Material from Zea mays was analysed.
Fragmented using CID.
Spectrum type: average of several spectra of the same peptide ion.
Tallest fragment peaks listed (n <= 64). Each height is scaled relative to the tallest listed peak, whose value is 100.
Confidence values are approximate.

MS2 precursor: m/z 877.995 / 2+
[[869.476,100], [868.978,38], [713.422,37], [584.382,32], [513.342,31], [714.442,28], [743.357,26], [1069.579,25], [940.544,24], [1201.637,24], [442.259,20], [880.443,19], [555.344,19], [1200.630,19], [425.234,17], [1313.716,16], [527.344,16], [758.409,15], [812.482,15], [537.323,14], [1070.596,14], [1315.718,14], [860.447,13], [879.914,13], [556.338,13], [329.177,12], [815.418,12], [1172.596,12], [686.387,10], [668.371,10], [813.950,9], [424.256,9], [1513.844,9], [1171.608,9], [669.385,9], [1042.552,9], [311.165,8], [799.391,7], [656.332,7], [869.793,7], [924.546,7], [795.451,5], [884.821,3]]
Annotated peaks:
m/z 311.17: b3-18
m/z 329.18: b3
m/z 424.26: b4-18
m/z 425.23: b4-17
m/z 442.26: b4
m/z 513.34: y4
m/z 527.34: a5
m/z 537.32: b5-18
m/z 555.34: b5
m/z 556.34: b5 isotope
m/z 584.38: y5
m/z 668.37: b6-18
m/z 669.39: b6-18 isotope
m/z 686.39: b6
m/z 713.42: y6
m/z 795.45: y7-17
m/z 812.48: y7
m/z 813.95: y14^2
m/z 815.42: b7
m/z 868.98: precursor-18^2
m/z 869.48: precursor-17^2
m/z 940.54: y8
m/z 1042.55: b9
m/z 1069.58: y9
m/z 1070.60: y9 isotope
m/z 1171.61: b10
m/z 1172.60: b10 isotope
m/z 1200.63: y10
m/z 1201.64: y10 isotope
m/z 1313.72: y11
m/z 1513.84: y13
Ranking:
1) QLSLLMEQVEAPLKR (99%)
Mods: none
Calculated monoisotopic mass: 1753.9760 Da
Matched intensity: 79%
Cleavages seen: 11 of 14